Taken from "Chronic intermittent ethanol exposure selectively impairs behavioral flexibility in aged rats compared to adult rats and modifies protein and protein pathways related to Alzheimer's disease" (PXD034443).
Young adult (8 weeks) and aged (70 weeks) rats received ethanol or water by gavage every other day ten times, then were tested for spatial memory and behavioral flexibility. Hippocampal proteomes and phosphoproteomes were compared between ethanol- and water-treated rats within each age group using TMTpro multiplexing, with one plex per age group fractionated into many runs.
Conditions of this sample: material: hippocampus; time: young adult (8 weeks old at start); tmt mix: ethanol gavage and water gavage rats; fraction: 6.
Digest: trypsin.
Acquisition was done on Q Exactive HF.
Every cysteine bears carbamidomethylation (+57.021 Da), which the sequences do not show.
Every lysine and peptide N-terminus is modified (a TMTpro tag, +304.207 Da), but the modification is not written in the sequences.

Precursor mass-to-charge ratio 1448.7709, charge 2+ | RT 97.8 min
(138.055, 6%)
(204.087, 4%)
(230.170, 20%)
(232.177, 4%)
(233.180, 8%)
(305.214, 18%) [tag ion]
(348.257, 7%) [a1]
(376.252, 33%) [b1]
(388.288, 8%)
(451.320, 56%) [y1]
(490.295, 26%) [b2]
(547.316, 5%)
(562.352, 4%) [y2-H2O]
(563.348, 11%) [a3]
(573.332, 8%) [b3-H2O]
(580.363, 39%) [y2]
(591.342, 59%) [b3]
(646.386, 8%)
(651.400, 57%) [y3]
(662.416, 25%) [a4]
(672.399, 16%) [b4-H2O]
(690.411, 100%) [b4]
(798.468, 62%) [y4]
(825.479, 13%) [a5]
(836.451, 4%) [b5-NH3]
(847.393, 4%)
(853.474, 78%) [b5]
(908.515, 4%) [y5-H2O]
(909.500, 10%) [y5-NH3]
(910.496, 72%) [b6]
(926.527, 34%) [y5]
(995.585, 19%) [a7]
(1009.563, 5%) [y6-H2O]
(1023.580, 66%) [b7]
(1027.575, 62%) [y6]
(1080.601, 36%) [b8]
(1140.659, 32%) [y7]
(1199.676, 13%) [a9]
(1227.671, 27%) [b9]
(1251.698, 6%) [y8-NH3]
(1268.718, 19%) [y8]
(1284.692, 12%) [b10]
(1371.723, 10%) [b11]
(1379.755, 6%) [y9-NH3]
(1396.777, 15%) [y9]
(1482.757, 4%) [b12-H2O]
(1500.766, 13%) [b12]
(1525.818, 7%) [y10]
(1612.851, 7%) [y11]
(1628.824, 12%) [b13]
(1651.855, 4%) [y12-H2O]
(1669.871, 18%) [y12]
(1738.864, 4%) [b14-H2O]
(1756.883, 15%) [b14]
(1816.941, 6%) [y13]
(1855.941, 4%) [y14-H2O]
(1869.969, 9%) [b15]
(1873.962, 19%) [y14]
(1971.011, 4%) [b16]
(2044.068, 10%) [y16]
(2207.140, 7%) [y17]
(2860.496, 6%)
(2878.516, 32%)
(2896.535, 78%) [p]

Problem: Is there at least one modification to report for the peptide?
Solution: Modifications to report: none.

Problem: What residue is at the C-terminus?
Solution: K = lysine.

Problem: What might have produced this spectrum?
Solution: ANTVYGLGFGSEQQLTQFAEK
Confidence: high, 99%
Alternatives: n/a

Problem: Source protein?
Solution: Homer protein homolog 3 (Homer3, Q9Z2X5), residues 85 to 105.

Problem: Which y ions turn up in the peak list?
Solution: y1, y2, y3, y4, y5, y6, y7, y8, y9, y10, y11, y12, y13, y14, y16 and y17.

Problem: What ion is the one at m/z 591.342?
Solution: m/z: 591.342 | Ion: b3 | Description: the first 3 residues (ANT), charge 1+